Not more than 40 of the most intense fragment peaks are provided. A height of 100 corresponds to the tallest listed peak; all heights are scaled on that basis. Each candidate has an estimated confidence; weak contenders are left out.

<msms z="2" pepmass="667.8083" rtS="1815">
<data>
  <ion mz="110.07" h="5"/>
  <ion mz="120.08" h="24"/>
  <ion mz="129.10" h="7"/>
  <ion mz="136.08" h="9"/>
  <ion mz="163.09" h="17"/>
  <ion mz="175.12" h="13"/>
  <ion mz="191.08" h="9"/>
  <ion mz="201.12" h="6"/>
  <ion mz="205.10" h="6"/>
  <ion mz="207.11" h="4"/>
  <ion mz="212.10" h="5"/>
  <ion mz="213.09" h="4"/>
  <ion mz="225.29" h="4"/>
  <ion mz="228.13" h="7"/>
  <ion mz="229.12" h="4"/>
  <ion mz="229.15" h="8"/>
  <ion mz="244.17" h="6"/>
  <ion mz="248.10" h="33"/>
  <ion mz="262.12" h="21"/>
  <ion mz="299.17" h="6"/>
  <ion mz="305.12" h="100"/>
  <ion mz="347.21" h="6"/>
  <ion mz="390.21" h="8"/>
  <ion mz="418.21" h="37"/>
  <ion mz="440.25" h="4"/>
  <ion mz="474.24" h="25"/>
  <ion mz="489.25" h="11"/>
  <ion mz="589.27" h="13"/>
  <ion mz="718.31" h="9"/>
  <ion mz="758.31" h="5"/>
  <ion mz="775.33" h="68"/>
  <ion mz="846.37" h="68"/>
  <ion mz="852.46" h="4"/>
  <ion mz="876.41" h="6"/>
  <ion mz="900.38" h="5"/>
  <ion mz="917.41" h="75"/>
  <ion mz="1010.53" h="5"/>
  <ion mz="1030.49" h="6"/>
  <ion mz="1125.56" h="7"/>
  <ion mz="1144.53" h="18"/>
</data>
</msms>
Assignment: [+43.0058]-FGGLAAGEDNGQR
Confidence: good, 90%
Alternative assignments: n/a
Molecular formula: C54H83N19O21 | Explained intensity: 82% | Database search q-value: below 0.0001 | Protein's organism: Mus musculus | Stretches of unproven order: N10-Q12
Fragment ions: 175.12: y1, 474.24: y4, 589.27: y5, 718.31: y6, 775.33: y7, 846.37: y8, 917.41: y9, 1030.49: y10, 1144.53: y12, 191.08: b1, 248.10: b2, 305.12: b3, 418.21: b4, 489.25: b5, 758.31: y7-NH3, 900.38: y9-NH3, 163.09: a1, 390.21: a4, 228.13: int. GGL, 299.17: int. GGLA, 120.08: immonium F

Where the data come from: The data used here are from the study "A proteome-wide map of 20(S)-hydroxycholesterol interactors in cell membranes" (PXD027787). Material from Mus musculus was analysed. The sample: strain: NIH3T3; material: cell lysate; extract: biotinylated 20(S)-hydroxycholesterol probe pulldown. Peptides were generated by digestion with trypsin. Peptides were fragmented with HCD.